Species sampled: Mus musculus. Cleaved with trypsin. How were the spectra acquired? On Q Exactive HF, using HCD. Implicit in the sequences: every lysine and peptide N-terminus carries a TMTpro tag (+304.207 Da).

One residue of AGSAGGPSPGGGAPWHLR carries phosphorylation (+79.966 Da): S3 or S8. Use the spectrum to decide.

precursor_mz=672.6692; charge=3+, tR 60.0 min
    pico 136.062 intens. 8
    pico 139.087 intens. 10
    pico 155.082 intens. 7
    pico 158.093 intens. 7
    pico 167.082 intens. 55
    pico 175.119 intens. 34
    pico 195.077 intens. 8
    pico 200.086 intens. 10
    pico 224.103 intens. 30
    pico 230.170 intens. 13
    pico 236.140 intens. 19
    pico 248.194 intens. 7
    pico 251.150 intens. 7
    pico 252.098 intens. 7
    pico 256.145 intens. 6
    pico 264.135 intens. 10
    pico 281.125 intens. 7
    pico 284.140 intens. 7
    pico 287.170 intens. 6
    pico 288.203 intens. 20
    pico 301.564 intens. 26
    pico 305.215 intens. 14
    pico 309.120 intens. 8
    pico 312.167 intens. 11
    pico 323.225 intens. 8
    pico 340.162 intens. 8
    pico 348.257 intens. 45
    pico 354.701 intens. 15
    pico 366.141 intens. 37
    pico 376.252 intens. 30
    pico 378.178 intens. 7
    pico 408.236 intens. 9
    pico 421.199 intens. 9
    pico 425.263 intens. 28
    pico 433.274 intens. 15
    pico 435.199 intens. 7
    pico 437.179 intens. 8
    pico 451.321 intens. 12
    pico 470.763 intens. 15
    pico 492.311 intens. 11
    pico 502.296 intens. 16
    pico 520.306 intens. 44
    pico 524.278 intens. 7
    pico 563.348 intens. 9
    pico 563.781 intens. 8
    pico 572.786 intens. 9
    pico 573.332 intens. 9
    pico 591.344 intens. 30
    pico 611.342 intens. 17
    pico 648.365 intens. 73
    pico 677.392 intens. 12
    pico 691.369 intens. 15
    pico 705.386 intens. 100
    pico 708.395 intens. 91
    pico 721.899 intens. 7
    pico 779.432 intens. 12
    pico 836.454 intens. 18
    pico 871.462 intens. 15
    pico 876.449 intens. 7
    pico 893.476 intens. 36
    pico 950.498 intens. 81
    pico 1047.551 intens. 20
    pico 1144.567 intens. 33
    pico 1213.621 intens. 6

The position is S8, as in AGSAGGPS[Phospho]PGGGAPWHLR. S8, not S3, is consistent with b3 at 520.306, b5 at 648.365 and b6 at 705.386.

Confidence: 0.90
Identified fragments: internal GP (155.08); y1-NH3 (158.09); y1 (175.12); internal HL (251.15); internal PW-CO (256.15); internal PW (284.14); y2 (288.20); whole tag (305.22); internal PGGGA (340.16); a1 (348.26); y5^2 (354.70); b1 (376.25); y3-NH3 (408.24); internal PWH (421.20); y3 (425.26); b2 (433.27); a3 (492.31); b3-H2O (502.30); b3 (520.31); y10^2 (524.28); a4 (563.35); b4-H2O (573.33); b4 (591.34); y4 (611.34); b5 (648.37); a6 (677.39); y5-NH3 (691.37); b6 (705.39); y5 (708.40); y6 (779.43); y7 (836.45); b8-H3PO4 (871.46); y8-NH3 (876.45); y8 (893.48); y9 (950.50); y10 (1047.55); y12-H3PO4 (1213.62)